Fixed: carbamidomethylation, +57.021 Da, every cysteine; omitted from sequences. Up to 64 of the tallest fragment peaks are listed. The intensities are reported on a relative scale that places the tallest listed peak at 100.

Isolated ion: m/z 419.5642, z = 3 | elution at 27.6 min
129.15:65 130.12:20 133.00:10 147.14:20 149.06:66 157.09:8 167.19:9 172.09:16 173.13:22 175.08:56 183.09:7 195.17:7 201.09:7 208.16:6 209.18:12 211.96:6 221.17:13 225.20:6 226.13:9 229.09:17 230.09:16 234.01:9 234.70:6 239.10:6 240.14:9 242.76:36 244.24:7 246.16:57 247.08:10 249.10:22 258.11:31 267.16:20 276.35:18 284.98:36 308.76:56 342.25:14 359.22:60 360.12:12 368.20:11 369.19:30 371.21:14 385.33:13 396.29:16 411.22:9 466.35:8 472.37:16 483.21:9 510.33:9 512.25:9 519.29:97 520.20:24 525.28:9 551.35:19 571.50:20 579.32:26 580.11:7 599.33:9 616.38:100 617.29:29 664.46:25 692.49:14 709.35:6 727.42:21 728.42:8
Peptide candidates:
1) VKNGLEPCIAR - confident
Calculated monoisotopic mass: 1255.6707 Da
Mass error: +0.1 ppm
Share of listed intensity explained: 43%
Source protein: Isocitrate lyase (icl, I7G4E1)
Species: Mycolicibacterium smegmatis
Measured neutral mass: 1255.671 Da
Order not shown by the fragments: K2-N3, G4-L5
Fragment matches:
129.15 65 ?
130.12 20 ?
133.00 10 ?
147.14 20 ?
149.06 66 ?
157.09 8 y(1)-H2O+
167.19 9 ?
172.09 16 ?
173.13 22 ?
175.08 56 y(1)+
183.09 7 ?
195.17 7 ?
201.09 7 ?
208.16 6 ?
209.18 12 ?
211.96 6 ?
221.17 13 ?
225.20 6 ?
226.13 9 ?
229.09 17 y(2)-NH3+
230.09 16 ?
234.01 9 ?
234.70 6 ?
239.10 6 ?
240.14 9 ?
242.76 36 ?
244.24 7 ?
246.16 57 y(2)+
247.08 10 ?
249.10 22 ?
258.11 31 ?
267.16 20 ?
276.35 18 ?
284.98 36 ?
308.76 56 y(5)++
342.25 14 b(3)+
359.22 60 y(3)+
360.12 12 y(3)+ iso1
368.20 11 ?
369.19 30 ?
371.21 14 a(4)+
385.33 13 ?
396.29 16 ?
411.22 9 ?
466.35 8 ?
472.37 16 ?
483.21 9 ?
510.33 9 ?
512.25 9 b(5)+
519.29 97 y(4)+
520.20 24 y(4)+ iso1
525.28 9 ?
551.35 19 ?
571.50 20 ?
579.32 26 y(10)++
580.11 7 ?
599.33 9 y(5)-NH3+
616.38 100 y(5)+
617.29 29 y(5)+ iso1
664.46 25 ?
692.49 14 ?
709.35 6 ?
727.42 21 ?
728.42 8 ?

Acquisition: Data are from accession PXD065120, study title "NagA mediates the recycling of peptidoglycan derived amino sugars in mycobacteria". Biological source: Mycolicibacterium smegmatis. Conditions of this sample: material: whole cells; medium: Middlebrook 7H9; time: mid-exponential phase (OD600 0.8); genotype: wild type. Digestion enzyme: trypsin. Spectra from Orbitrap Fusion. The fragment scans are low resolution (about ±0.5 m/z).